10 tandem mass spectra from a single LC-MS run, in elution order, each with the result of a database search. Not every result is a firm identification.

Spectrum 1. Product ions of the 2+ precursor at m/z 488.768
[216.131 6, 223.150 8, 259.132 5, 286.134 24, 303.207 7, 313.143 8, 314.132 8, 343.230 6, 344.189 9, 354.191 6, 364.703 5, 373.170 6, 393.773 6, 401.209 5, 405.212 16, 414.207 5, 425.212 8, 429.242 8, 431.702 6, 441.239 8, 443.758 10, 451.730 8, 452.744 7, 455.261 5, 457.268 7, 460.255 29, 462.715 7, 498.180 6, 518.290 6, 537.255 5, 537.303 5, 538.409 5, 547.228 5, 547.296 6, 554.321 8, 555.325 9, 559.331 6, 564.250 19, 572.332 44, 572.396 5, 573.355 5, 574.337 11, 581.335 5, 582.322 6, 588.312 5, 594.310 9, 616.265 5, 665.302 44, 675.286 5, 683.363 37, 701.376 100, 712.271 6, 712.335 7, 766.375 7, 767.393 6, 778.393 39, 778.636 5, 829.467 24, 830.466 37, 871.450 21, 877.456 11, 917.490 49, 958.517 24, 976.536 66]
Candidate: unknown

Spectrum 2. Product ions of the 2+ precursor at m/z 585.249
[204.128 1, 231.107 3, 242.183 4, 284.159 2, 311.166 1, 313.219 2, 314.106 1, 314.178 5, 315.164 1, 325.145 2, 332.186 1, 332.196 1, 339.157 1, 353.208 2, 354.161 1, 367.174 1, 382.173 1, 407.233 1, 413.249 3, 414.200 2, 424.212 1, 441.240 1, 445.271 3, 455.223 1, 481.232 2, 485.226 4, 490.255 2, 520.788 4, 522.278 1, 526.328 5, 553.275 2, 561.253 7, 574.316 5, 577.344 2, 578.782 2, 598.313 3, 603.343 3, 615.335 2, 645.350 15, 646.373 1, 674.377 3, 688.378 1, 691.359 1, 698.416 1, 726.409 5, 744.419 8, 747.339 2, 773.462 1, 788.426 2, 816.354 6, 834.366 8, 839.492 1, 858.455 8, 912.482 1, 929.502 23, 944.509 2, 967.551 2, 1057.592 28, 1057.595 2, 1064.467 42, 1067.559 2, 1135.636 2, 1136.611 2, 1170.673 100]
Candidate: no peptide assigned
Part of the spectrum fits: IKANVAELQGK [z=2] - 332.196: y3 | 574.316: y5 | 726.409: b7 | 929.502: y9 | 967.551: b9 | 1057.595: y10

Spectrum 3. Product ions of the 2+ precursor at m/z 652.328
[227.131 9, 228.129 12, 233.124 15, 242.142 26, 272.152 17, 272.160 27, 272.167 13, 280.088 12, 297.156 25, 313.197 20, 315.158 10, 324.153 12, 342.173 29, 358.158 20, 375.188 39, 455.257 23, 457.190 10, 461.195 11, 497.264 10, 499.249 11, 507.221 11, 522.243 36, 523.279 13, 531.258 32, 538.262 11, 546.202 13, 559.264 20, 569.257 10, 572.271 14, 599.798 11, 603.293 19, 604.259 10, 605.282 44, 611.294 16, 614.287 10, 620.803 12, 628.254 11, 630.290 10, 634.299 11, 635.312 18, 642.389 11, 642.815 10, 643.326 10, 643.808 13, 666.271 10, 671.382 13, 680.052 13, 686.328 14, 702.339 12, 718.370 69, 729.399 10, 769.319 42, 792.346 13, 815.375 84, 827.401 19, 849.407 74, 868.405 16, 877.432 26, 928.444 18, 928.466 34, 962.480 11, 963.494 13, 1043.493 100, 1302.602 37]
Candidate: LNNIMIDNATGK - leaning
Peak labels: 228.129: b2 | 342.173: b3 | 455.257: b4 | 605.282: y6 | 643.326: precursor-18(2+) | 643.808: precursor-17(2+) | 718.370: y7 | 849.407: y8 | 928.444: b8 | 962.480: y9

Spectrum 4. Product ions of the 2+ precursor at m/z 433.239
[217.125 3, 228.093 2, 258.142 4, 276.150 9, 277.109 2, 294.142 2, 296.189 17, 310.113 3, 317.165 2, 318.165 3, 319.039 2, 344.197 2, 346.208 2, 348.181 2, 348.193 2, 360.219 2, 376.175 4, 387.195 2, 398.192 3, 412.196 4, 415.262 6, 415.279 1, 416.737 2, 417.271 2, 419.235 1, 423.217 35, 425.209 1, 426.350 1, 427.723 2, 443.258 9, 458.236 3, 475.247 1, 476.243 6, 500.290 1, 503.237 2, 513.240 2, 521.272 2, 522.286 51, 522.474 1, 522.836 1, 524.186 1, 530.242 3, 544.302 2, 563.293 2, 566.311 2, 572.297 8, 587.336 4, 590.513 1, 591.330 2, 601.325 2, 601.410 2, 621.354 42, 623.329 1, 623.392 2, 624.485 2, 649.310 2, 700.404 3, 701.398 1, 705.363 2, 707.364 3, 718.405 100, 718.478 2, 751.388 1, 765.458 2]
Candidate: FPVVFEK - leaning
Peak labels: 258.142: y2-18 | 276.150: y2 | 344.197: b3 | 346.208: VVF internal | 423.217: y3 | 443.258: b4 | 475.247: VVFE internal | 522.286: y4 | 621.354: y5 | 700.404: y6-18 | 718.405: y6

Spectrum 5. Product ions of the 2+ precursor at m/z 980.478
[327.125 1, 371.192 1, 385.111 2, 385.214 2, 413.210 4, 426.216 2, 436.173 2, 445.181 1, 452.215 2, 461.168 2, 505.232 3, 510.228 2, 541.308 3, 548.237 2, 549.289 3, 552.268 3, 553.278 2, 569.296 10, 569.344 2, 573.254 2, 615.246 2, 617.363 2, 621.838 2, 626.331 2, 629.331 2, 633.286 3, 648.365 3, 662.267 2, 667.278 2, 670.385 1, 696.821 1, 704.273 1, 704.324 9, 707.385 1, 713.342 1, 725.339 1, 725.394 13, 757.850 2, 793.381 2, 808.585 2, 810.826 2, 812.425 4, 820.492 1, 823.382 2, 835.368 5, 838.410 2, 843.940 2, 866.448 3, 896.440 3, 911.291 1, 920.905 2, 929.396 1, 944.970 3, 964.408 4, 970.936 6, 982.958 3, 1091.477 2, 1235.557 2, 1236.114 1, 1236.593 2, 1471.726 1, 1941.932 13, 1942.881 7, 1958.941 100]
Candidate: none found

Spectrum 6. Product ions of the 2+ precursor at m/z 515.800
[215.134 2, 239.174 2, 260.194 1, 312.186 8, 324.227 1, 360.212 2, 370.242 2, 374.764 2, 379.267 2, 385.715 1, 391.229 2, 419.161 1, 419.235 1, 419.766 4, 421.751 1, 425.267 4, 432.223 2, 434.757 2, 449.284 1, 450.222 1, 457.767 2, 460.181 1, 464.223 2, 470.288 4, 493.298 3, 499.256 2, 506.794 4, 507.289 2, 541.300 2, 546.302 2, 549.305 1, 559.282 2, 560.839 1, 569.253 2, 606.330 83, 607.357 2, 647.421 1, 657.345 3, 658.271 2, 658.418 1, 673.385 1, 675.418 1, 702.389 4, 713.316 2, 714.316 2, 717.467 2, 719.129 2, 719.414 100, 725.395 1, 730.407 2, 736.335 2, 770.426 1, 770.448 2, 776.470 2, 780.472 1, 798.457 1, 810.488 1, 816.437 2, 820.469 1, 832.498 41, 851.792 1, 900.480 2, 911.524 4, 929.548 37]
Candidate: TPIIGNLFR - leaning
Peak labels: 312.186: b3 | 324.227: PII internal | 360.212: y6(2+) | 425.267: b4 | 432.223: GNLF internal | 506.794: precursor-18(2+) | 507.289: precursor-17(2+) | 549.305: y4 | 606.330: y5 | 702.389: y6-17 | 719.414: y6 | 832.498: y7 | 929.548: y8

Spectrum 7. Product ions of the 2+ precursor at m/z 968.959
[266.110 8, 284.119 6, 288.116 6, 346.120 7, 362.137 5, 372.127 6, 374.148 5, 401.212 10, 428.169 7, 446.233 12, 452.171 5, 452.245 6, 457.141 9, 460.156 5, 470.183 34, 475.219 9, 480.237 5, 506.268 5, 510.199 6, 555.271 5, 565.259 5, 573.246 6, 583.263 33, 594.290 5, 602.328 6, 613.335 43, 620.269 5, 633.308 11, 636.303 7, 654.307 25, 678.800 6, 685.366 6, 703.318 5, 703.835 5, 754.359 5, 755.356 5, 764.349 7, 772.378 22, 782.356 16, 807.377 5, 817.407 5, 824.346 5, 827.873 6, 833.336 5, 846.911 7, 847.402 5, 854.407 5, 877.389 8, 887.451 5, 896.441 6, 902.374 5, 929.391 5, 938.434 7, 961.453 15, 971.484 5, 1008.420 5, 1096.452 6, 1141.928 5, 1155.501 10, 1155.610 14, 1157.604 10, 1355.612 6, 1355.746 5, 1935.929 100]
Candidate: no reliable match

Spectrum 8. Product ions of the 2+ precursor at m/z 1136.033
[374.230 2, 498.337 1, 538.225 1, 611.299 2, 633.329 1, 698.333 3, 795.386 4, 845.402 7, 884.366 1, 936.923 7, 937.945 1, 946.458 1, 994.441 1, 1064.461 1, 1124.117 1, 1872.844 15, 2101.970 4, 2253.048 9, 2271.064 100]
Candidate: no peptide assigned

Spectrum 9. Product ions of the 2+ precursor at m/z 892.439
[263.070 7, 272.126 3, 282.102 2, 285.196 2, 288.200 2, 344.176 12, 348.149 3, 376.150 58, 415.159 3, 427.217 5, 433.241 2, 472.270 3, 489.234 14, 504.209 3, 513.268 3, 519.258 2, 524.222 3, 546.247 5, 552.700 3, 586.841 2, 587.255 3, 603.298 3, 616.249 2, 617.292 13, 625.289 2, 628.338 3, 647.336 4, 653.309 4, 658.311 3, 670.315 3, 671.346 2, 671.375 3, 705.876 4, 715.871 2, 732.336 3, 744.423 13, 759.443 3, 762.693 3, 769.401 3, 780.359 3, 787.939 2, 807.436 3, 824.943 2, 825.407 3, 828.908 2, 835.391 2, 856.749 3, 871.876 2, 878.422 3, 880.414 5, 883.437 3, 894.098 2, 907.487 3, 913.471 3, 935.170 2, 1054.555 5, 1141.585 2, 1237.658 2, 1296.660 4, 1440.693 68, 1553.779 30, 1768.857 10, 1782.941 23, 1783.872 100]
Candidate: TELPSDVEFSDLYLR - tentative
Peak labels: 288.200: y2 | 344.176: b3 | 427.217: ELPS internal | 625.289: b6-18 | 883.437: precursor-18(2+) | 913.471: y7 | 1141.585: y9 | 1440.693: y12 | 1553.779: y13 | 1783.872: precursor
Further peaks fit a co-eluting peptide: M(ox)DILGANFYGAVEQIK [z=2] - 263.070: b2 | 376.150: b3 | 489.234: b4 | 617.292: b6 | 744.423: y7 | 907.487: y8 | 1054.555: y9

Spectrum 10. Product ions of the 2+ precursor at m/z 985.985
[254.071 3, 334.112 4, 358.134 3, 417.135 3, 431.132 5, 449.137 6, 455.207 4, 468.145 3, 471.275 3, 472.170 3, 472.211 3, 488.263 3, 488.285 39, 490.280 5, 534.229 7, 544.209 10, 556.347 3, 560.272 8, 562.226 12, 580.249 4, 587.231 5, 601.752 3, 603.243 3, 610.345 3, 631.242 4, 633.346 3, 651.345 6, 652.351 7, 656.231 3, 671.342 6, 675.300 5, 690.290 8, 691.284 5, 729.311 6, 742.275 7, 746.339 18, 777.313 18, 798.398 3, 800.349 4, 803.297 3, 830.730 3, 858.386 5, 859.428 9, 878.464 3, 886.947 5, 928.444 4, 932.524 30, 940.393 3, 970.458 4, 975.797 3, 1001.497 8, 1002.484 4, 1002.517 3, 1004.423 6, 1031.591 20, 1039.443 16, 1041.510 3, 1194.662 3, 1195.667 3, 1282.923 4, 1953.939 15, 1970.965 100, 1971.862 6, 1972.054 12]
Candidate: AVDWDAAQLAALADDAAAGR - leaning
Peak labels: 472.211: b4 | 560.272: y6 | 675.300: y7 | 729.311: b7 | 746.339: y8 | 859.428: y9 | 970.458: b9 | 1001.497: y11 | 1041.510: b10

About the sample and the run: Protease for the digest: trypsin.